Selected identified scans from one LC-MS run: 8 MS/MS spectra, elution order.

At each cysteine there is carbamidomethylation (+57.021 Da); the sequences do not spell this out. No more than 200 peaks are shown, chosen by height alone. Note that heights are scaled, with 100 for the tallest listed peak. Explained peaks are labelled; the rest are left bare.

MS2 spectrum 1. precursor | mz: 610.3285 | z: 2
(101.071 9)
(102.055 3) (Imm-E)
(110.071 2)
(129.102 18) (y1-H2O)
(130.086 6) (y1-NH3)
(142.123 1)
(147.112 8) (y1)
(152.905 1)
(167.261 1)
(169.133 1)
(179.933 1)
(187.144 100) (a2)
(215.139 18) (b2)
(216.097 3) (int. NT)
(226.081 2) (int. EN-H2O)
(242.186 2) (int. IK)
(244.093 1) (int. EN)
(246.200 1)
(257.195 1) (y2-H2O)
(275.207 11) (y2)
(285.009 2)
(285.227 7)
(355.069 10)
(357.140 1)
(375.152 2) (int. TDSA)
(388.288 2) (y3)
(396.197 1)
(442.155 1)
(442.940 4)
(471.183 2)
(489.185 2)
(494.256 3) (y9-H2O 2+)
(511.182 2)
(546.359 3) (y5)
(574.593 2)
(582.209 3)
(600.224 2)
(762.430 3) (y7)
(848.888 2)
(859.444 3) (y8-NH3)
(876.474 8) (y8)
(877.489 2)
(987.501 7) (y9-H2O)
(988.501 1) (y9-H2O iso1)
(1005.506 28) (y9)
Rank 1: TLENTDSAIKK
Est. probability: 0.99
Order not fixed by the main ion series: T1-L2, T5-D6, S7-A8

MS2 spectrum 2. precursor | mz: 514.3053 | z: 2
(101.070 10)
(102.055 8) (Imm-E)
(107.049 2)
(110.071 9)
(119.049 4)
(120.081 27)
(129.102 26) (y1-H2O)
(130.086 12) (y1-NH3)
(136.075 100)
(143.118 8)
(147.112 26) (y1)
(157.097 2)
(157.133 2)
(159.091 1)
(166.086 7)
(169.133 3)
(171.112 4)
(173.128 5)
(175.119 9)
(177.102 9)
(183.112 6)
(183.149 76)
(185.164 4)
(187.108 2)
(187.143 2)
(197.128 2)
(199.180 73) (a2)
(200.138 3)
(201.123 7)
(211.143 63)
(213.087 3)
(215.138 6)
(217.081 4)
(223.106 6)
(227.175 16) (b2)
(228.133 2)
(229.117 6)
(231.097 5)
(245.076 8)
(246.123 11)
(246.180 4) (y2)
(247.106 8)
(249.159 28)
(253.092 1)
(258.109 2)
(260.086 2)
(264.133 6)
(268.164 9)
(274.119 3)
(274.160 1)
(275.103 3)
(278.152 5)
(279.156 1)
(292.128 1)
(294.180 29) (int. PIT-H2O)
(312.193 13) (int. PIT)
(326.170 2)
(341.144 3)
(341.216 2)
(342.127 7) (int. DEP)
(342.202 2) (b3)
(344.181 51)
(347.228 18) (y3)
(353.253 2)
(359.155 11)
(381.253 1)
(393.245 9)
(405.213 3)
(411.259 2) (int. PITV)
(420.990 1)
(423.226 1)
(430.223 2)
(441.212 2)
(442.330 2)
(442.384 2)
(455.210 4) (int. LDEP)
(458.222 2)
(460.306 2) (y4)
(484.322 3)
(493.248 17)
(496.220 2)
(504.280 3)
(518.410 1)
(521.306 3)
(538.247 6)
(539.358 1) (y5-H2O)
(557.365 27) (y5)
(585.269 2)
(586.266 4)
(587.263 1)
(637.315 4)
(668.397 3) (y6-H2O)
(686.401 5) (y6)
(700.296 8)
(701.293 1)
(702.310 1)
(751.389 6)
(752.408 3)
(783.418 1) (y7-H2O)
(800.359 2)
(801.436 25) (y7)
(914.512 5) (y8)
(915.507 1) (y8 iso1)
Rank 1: LLDEPITVK
Est. probability: 0.99
Order not fixed by the main ion series: none

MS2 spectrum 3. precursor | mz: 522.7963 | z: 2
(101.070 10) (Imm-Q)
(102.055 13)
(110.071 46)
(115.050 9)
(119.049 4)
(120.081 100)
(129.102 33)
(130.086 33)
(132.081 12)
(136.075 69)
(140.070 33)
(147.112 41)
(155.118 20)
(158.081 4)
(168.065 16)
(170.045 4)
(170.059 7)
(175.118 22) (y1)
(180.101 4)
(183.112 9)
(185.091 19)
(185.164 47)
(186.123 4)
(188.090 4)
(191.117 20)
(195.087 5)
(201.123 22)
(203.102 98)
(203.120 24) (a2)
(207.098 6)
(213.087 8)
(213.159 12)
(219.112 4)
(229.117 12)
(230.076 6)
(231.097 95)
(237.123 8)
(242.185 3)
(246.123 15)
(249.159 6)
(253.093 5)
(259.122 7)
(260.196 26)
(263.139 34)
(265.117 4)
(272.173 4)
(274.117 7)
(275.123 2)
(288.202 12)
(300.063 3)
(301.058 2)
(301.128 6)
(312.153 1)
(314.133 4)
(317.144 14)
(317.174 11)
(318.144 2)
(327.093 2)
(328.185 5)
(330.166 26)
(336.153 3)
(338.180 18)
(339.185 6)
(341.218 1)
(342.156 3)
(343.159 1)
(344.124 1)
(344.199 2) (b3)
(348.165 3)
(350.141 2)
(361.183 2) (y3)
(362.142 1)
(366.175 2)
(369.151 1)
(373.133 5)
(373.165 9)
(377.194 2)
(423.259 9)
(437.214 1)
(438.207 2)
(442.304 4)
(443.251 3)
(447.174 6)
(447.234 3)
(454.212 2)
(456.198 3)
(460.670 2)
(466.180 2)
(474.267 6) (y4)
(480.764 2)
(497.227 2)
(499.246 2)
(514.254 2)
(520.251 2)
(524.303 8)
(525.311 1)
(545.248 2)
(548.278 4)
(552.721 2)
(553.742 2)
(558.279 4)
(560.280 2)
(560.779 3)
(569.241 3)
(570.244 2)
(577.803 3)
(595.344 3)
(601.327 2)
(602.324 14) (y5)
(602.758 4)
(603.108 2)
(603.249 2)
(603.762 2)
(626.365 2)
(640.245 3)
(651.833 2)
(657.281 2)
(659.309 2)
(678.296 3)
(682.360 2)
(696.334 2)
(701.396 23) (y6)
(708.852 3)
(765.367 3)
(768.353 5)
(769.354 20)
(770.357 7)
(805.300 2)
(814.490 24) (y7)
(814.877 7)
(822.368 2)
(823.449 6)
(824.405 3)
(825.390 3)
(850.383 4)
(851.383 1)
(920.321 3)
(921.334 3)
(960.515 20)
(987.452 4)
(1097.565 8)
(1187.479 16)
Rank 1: VMIVQLADR
Est. probability: 0.90
Order not fixed by the main ion series: V1-M2, A7-D8
Probable co-eluting peptide: TEVIDNGGFGHHDLATYLK [z=4] - 147.112 [y1] | 231.097 [b2] | 260.196 [y2] | 330.166 [b3] | 423.259 [y3] | 443.251 [b4] | 524.303 [y4] | 558.279 [b5] | 595.344 [y5] | 960.515 [y8]

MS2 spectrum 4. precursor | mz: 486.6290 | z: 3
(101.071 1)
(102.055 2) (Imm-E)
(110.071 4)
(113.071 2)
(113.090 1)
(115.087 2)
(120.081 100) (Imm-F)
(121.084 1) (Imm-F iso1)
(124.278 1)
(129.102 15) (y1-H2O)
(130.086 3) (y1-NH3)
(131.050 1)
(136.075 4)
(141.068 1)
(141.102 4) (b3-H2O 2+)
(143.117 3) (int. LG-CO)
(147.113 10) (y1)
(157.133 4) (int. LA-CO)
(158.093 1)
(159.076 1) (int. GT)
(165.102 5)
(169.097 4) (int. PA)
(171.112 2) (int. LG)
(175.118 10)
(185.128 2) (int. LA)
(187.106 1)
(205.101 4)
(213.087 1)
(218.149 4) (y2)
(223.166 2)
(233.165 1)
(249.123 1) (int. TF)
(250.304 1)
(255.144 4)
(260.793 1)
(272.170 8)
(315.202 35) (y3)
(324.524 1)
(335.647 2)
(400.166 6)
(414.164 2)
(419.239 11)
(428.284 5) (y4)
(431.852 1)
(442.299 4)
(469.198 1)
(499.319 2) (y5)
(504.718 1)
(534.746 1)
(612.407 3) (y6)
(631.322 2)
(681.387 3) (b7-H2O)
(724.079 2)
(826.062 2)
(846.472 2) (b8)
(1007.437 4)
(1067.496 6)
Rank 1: KLGIEGTFLAIPAK
Est. probability: 0.90
Order not fixed by the main ion series: K1-F8

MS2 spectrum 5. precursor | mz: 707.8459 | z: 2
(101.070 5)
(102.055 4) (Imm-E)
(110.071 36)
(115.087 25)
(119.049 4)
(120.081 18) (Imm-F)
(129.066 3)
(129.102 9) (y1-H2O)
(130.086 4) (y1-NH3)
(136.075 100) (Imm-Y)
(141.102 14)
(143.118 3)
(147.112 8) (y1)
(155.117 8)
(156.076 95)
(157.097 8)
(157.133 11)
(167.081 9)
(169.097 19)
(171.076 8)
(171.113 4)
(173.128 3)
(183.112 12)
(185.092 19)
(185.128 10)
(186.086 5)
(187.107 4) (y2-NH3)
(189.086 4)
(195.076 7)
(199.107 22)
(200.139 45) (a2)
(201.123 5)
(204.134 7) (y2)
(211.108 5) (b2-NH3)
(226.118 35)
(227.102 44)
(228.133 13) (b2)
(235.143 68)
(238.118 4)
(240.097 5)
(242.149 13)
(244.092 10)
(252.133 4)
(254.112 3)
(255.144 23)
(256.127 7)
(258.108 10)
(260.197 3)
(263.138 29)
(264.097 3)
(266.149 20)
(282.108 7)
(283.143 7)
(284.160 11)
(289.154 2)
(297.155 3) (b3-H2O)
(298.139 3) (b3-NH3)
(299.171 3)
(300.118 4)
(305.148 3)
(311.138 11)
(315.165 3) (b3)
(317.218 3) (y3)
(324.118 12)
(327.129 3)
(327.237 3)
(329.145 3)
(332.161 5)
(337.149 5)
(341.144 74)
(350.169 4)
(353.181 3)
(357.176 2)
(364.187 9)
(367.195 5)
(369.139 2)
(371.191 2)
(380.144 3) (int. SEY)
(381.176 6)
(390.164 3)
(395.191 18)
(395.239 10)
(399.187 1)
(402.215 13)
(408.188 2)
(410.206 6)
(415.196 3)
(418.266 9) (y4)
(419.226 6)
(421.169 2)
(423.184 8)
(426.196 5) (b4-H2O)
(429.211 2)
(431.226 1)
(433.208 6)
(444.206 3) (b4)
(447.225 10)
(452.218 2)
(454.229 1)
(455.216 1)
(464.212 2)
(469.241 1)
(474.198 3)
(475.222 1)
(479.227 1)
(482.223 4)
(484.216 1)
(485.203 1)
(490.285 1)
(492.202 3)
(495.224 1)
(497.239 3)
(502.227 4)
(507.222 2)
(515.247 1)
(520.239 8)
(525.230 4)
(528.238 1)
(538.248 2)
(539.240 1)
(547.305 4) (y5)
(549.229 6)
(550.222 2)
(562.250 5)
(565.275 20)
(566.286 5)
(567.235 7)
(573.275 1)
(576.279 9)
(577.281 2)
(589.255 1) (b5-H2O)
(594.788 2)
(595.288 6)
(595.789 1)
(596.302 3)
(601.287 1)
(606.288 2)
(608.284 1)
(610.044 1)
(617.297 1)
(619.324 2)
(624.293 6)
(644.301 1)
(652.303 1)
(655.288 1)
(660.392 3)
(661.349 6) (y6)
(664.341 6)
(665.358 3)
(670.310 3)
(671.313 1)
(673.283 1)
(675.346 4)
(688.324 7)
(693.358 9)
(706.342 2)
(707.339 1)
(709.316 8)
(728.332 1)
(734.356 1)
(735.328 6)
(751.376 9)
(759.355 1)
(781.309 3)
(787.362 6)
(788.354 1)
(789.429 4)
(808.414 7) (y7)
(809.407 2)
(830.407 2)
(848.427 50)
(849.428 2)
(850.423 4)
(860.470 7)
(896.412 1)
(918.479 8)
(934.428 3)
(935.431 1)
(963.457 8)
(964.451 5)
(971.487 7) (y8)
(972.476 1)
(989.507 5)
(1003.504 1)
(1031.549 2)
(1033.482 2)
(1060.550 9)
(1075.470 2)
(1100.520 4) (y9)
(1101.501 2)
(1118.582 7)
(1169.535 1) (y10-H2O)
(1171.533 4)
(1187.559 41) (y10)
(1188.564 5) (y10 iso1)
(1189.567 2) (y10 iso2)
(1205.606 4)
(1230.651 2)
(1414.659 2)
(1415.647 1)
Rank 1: NLSEYFNETIGK
Est. probability: 0.99
Order not fixed by the main ion series: N1-L2

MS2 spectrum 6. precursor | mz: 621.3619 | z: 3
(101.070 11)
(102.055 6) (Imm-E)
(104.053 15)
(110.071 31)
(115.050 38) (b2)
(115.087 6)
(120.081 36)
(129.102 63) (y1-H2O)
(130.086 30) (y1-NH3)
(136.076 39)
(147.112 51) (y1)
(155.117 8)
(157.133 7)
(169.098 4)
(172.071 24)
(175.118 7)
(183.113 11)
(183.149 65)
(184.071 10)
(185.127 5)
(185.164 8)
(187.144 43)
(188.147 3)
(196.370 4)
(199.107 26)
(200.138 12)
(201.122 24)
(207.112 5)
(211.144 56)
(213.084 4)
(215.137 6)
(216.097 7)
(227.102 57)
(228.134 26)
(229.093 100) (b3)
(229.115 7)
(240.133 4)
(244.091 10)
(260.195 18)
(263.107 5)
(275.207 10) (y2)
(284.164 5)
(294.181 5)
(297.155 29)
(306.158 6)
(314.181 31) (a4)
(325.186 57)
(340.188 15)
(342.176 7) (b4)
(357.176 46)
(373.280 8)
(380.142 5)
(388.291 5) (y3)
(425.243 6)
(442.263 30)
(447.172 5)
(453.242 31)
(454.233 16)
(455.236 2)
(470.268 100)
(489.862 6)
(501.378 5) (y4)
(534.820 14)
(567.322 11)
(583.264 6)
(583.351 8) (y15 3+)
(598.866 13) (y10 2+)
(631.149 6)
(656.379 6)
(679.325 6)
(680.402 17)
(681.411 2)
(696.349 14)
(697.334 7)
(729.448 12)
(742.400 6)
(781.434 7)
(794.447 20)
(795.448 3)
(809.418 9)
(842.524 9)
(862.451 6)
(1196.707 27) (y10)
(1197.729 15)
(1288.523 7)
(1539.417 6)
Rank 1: GGNLPLNPEINELLIKK
Est. probability: 0.99
Order not fixed by the main ion series: P5-N7, P8-L13

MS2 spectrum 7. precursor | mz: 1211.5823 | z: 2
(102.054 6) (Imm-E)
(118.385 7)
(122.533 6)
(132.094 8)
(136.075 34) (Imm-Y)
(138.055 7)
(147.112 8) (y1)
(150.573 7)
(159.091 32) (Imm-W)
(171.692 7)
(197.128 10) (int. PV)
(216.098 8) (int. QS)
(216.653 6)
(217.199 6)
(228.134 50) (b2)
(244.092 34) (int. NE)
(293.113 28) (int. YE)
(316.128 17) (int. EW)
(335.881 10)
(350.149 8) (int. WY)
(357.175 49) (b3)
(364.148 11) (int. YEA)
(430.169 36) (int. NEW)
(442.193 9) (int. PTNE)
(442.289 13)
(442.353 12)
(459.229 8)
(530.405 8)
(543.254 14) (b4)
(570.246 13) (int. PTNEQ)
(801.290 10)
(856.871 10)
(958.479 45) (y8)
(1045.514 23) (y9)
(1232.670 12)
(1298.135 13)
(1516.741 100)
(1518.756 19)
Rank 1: LNEWYEAPVFQSPTNEQIEK
Est. probability: 0.90
Order not fixed by the main ion series: L1-N2, Y5-Q11, P13-E19

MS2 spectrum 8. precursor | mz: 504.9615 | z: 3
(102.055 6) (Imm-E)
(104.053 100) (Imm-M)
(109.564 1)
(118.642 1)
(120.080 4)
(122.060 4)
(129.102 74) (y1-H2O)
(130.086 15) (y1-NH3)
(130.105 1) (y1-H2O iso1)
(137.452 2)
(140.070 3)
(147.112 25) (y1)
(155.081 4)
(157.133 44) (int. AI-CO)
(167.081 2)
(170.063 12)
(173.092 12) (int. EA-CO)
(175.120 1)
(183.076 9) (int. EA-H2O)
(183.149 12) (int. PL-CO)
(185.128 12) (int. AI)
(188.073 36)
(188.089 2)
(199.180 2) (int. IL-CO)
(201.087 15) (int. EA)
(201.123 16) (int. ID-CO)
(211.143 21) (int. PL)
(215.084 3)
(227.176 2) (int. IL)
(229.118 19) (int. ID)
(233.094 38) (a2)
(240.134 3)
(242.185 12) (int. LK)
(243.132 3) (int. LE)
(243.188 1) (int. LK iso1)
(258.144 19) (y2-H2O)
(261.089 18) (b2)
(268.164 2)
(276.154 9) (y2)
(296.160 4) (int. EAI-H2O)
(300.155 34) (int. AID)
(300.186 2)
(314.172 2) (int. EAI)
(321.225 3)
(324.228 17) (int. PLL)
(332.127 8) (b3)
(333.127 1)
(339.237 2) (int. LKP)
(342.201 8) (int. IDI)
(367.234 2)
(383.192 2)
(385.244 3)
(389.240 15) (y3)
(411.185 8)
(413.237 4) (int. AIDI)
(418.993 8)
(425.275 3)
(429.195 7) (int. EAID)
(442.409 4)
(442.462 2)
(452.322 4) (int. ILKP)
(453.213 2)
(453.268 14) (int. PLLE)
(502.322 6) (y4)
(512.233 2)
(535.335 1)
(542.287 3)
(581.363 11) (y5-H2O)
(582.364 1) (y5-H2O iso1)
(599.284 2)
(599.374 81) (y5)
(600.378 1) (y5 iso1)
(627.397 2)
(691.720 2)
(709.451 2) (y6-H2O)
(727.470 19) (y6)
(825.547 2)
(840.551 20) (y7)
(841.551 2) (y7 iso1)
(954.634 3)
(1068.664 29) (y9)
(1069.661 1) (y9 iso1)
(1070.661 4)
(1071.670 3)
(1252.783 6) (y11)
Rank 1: MEAIDILKPLLEK
Est. probability: 0.99
Order not fixed by the main ion series: M1-E2, D5-I6

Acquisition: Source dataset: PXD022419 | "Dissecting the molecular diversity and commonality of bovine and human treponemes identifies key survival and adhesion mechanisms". The sample: material: cell pellet. Proteolysis: trypsin. Mass spectrometer: Q Exactive.